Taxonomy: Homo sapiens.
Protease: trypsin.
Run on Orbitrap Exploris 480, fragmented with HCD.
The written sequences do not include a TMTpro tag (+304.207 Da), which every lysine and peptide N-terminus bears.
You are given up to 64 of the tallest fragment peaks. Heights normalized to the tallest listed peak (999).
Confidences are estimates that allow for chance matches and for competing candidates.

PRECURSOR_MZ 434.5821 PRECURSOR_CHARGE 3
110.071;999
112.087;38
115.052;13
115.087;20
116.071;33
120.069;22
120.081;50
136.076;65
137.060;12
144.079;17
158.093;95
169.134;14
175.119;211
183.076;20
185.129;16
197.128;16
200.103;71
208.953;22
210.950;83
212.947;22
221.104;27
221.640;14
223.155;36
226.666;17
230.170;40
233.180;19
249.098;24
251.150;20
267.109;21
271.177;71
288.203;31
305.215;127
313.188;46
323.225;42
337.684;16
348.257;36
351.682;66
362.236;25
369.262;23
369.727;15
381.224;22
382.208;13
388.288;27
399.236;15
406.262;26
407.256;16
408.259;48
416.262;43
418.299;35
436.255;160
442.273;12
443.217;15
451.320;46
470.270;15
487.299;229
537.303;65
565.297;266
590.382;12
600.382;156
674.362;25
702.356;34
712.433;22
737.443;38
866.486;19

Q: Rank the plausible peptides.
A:
1. MEHLAQLR [99%]

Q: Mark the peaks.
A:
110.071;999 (Imm-H)
112.087;38 (Imm-R-NH3)
115.052;13 (n/a)
115.087;20 (n/a)
116.071;33 (n/a)
120.069;22 (n/a)
120.081;50 (n/a)
136.076;65 (n/a)
137.060;12 (n/a)
144.079;17 (n/a)
158.093;95 (y1-NH3)
169.134;14 (n/a)
175.119;211 (y1)
183.076;20 (n/a)
185.129;16 (internal LA)
197.128;16 (n/a)
200.103;71 (internal AQ)
208.953;22 (n/a)
210.950;83 (n/a)
212.947;22 (n/a)
221.104;27 (n/a)
221.640;14 (n/a)
223.155;36 (internal HL-CO)
226.666;17 (n/a)
230.170;40 (n/a)
233.180;19 (n/a)
249.098;24 (internal EH-H2O)
251.150;20 (internal HL)
267.109;21 (internal EH)
271.177;71 (y2-NH3)
288.203;31 (y2)
305.215;127 (cleaved tag)
313.188;46 (internal LAQ)
323.225;42 (n/a)
337.684;16 (n/a)
348.257;36 (n/a)
351.682;66 (b3 2+)
362.236;25 (n/a)
369.262;23 (n/a)
369.727;15 (n/a)
381.224;22 (n/a)
382.208;13 (n/a)
388.288;27 (n/a)
399.236;15 (y3-NH3)
406.262;26 (n/a)
407.256;16 (n/a)
408.259;48 (a1)
416.262;43 (y3)
418.299;35 (n/a)
436.255;160 (b1)
442.273;12 (n/a)
443.217;15 (n/a)
451.320;46 (n/a)
470.270;15 (y4-NH3)
487.299;229 (y4)
537.303;65 (a2)
565.297;266 (b2)
590.382;12 (n/a)
600.382;156 (y5)
674.362;25 (a3)
702.356;34 (b3)
712.433;22 (n/a)
737.443;38 (y6)
866.486;19 (y7)